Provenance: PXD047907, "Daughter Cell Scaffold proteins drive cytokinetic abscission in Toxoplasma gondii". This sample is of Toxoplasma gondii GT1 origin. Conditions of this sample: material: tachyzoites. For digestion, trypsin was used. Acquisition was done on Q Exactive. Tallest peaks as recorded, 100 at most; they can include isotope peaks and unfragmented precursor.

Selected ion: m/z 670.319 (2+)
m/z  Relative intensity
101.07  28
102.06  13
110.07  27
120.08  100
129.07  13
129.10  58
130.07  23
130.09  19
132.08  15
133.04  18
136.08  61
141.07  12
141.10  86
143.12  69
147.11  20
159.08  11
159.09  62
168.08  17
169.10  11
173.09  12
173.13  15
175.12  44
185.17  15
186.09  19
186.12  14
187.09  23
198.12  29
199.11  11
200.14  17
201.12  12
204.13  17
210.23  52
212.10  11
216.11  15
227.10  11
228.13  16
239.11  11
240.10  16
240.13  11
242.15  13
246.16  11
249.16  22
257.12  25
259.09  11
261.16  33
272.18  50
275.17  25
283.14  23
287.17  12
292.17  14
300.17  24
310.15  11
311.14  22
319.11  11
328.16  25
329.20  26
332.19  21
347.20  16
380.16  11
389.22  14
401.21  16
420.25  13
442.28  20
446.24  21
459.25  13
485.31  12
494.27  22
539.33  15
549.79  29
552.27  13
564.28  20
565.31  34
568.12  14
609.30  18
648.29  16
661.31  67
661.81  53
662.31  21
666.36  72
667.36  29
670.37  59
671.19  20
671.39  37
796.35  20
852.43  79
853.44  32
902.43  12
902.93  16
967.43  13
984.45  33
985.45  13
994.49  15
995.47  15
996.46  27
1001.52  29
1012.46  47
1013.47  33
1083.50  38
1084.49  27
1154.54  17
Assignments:
ion	m/z
a(1)	101.07
Imm-F	120.08
Imm-C(cam)	133.04
Imm-W	159.09
b(2)-H2O	168.08
y(1)	175.12
b(2)	186.09
b(3)-H2O	239.11
b(3)-NH3	240.10
y(2)	246.16
b(3)	257.12
b(4)-H2O	310.15
b(4)-NH3	311.14
b(4)	328.16
y(3)	347.20
y(4)	494.27
y(5)	565.31
parent-H2O++	661.31
parent-H2O++ 13C	661.81
parent-H2O++ 13C2	662.31
y(6)	666.36
y(6) 13C	667.36
y(7)	852.43
y(7) 13C	853.44
y(8)	1012.46
y(8) 13C	1013.47
y(9)	1083.50
y(10)	1154.54
Top candidate: QGAAC[+57.0215]WTAFTAR, probability 0.99
PTMs: carbamidomethylation on C5 | Molecular formula: C58H86N18O17S | Calculated monoisotopic mass: 1338.6139 Da | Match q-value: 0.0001 | From protein: Uncharacterized protein (TGGT1_244460, S7VMY1) | Species: Toxoplasma gondii | Observed mass: 1338.623 Da | Order not shown by the fragments: Q1-G2